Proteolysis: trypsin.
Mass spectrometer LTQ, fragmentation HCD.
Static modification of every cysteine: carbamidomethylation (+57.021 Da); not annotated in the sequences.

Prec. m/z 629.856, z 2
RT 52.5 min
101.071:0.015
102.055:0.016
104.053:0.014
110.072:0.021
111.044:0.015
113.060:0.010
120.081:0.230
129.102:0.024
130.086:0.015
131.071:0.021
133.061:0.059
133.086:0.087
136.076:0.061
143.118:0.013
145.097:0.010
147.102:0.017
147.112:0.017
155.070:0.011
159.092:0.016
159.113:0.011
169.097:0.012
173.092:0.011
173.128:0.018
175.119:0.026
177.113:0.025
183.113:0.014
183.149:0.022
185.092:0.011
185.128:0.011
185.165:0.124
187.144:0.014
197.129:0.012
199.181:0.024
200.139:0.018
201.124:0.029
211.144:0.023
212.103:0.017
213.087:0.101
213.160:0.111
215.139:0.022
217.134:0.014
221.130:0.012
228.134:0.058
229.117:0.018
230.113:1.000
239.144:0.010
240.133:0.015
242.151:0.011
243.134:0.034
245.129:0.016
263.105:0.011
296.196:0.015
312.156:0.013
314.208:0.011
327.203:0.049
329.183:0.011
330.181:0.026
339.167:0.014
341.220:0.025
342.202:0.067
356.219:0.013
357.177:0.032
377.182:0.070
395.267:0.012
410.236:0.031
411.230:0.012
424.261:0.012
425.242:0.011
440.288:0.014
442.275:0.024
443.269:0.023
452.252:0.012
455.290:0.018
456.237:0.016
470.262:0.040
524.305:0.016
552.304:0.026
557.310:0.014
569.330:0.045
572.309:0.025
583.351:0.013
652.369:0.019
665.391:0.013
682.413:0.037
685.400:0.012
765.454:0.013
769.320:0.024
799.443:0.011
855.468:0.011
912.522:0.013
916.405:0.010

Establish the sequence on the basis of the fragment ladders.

The neutral mass calculated from the precursor m/z 629.856 and charge 2+ is 1257.697 Da.

y ions, from the C-terminus, starting at water plus a proton (19.018):
y1 133.061: +114.043 = N
y2 230.113: +97.052 = P
y3 377.182: +147.069 = F
Last y -> MH+ (whole peptide): 881.52 = a gap (residues unknown)

We read the b series from the N-terminus, starting from a proton (1.007):
b2 213.160: +212.153 = a gap that could be L/I + V
b3 342.202: +129.042 = E
b4 455.290: +113.088 = L/I
b5 569.330: +114.040 = N
b6 682.413: +113.083 = L/I

Joining the ladders at b 682.413 and y 377.182: 200.12 = a gap that could be L/I + S, or T + V

These steps get as far as {212.153}ELNL{200.12}FPN, leaving the gaps open. Leu and Ile weigh the same, so both are written L.

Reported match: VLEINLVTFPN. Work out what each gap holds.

212.153 = VL (calculated 212.152)
200.12 = VT (calculated 200.116)
Total: 1257.697 Da calculated, 1257.697 Da from the precursor.

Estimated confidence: 99%
Assignments: 102.055: imm. E; 120.081: imm. F; 133.061: y1; 173.128: internal-VT-CO; 183.113: internal-VT-H2O; 185.165: a2; 200.139: internal-IN-CO; 201.124: internal-VT; 212.103: y2-H2O; 213.087: y2-NH3; 213.160: b2; 215.139: internal-LE-CO; 217.134: internal-FP-CO; 228.134: internal-IN; 230.113: y2; 243.134: internal-LE; 245.129: internal-FP; 314.208: a3; 327.203: internal-NLV; 339.167: internal-EIN-H2O; 341.220: internal-INL; 342.202: b3; 356.219: internal-LEI; 357.177: internal-EIN; 377.182: y3; 440.288: internal-INLV; 455.290: b4; 470.262: internal-LEIN; 552.304: b5-NH3; 569.330: b5; 665.391: b6-NH3; 682.413: b6